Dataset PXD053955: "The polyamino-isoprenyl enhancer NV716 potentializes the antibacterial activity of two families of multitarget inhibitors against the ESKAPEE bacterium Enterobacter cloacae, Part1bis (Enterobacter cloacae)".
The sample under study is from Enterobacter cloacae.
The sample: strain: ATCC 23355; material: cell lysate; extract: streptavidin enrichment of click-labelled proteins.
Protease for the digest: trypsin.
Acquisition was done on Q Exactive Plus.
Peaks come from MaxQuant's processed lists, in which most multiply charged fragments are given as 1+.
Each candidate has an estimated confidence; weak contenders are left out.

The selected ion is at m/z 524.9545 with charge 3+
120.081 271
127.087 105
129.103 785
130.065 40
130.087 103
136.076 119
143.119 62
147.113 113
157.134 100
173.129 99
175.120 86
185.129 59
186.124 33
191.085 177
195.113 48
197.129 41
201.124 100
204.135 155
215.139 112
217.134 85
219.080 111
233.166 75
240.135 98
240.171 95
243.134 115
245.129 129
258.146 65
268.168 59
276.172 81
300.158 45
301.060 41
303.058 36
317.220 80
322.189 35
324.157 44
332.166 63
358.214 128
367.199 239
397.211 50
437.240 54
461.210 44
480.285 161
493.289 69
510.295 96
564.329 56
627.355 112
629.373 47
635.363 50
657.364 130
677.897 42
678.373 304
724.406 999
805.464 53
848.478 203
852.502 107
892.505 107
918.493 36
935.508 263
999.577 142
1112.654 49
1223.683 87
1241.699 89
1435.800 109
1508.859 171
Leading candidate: M[Oxidation]ALELFKPFIYGK (99%)
Modifications: oxidation on M1 | Elemental formula: C77H117N15O18S | Intensity explained: 65% | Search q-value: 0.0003 | From protein: DNA-directed RNA polymerase subunit beta' (rpoC, A0A7H8UAG5) | Position in protein: 372-384 | Observed mass: 1571.842 Da | Residues the ladder does not order: M1-A2
Matched peaks: 147.113 y1, 204.135 y2, 367.199 y3, 480.285 y4, 627.355 y5, 724.406 y6, 852.502 y7, 999.577 y8, 1112.654 y9, 1241.699 y10, 677.897 y11^2+, 219.080 b2, 332.166 b3, 461.210 b4, 129.103 y1-H2O, 130.087 y1-NH3, 186.124 y2-H2O, 1223.683 y10-H2O, 268.168 b3-CH4SO, 397.211 b4-CH4SO, 510.295 b5-CH4SO, 657.364 b6-CH4SO, 191.085 a2, 157.134 int. AL-CO, 185.129 int. AL, 215.139 int. LE-CO, 217.134 int. PF-CO, 243.134 int. LE, 245.129 int. PF, 276.172 int. FK, 358.214 int. PFI, 120.081 imm. F, 136.076 imm. Y